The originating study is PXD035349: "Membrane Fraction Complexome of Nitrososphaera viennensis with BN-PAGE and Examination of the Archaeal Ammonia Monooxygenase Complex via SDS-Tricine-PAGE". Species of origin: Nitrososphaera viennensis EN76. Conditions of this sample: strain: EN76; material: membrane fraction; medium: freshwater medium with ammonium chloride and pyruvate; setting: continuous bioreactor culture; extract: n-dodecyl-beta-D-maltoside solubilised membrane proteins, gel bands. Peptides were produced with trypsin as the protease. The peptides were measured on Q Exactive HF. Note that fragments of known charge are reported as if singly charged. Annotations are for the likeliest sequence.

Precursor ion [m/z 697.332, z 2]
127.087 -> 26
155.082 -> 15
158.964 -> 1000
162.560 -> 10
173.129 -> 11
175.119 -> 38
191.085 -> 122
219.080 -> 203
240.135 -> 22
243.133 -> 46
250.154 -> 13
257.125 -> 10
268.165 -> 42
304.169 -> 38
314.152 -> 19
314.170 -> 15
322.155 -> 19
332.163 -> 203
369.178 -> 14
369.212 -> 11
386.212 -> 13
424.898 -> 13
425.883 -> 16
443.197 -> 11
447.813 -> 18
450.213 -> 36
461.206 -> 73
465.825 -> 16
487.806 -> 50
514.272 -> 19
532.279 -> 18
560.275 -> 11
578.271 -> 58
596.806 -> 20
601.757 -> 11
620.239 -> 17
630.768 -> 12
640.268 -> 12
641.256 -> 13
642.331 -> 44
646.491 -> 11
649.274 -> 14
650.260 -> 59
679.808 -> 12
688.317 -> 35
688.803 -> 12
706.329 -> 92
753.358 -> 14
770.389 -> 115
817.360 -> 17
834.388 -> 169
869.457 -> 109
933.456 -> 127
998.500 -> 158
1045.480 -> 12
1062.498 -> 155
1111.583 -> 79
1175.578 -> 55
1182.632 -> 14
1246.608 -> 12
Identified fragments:
191.085,a2+
219.080,b2+
304.169,a3+
314.152,b3-H2O+
332.163,b3+
688.317,precursor-H2O++
1045.480,y10-NH3+
1062.498,y10+
1175.578,y11+
Shortlist:
#1 MSLVDSENNVSAK (confidence 60%)
Neutral mass: 1392.649 Da